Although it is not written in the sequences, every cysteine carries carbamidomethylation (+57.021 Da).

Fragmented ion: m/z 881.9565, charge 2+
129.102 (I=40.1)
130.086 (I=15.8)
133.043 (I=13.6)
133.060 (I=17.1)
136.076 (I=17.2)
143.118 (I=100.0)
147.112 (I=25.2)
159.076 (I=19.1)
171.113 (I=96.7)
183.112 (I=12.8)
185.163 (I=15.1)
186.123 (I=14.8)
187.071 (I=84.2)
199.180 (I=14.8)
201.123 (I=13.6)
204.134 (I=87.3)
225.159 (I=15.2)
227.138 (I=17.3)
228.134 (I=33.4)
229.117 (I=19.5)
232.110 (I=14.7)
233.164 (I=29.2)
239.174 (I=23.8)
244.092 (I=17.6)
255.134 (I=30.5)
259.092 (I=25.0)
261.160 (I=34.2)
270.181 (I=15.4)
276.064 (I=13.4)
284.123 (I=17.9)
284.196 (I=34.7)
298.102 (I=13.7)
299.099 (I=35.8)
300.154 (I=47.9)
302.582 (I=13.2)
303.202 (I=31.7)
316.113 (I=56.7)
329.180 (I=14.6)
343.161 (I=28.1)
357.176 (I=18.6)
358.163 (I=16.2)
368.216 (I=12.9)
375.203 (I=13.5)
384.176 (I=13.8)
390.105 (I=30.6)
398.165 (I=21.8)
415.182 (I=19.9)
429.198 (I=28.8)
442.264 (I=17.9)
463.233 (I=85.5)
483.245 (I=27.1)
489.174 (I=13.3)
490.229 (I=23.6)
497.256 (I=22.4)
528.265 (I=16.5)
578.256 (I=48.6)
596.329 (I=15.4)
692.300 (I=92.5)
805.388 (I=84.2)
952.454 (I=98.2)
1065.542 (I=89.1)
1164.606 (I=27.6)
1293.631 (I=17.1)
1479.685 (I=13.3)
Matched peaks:
y1 +K	147.112
y2 +G	204.134
y3 +V	303.202
y4 +C	463.233
y5 +D	578.256
y6 +N	692.300
y7 +L	805.388
y8 +F	952.454
y9 +L	1065.542
y10 +V	1164.606
b2 +GL	171.113
b3 +L	284.196
y1-H2O	129.102
y1-NH3	130.086
y2-H2O	186.123
a2	143.118
int GE-CO	159.076
int GE	187.071
int EV-CO	201.123
int LN	228.134
int EV	229.117
int LF-CO	233.164
int EE	259.092
int LF	261.160
int DC	276.064
int GEE-H2O	298.102
int LGE	300.154
int GEE	316.113
int LND	343.161
int FLN	375.203
int NDC	390.105
int GEEV	415.182
int LGEE	429.198
int NDCV	489.174
int FLND	490.229
C(cam) immonium	133.043
Matches:
- GLLGEEVLFLNDCVGK (confidence 99%)
Chemical formula: C78H127N19O25S
Calculated mass: 1761.8971 Da
Mass error: +0.8 ppm
Backbone bonds with an ion: 12 of 15
From protein: Phosphoglycerate kinase (PGK, P27362)
Location: 86-101
Organism: Plasmodium falciparum

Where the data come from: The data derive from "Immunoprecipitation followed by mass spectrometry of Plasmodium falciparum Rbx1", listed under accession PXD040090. Sample source (organism): Plasmodium falciparum 3D7. Experimental condition: genotype: episomal PfRbx1-myc expression; treatment: Myc-Trap immunoprecipitation; extract: anti-Myc immunoprecipitate eluate. The protein sample was treated with trypsin for digestion. Which instrument and fragmentation? Q Exactive HF and HCD.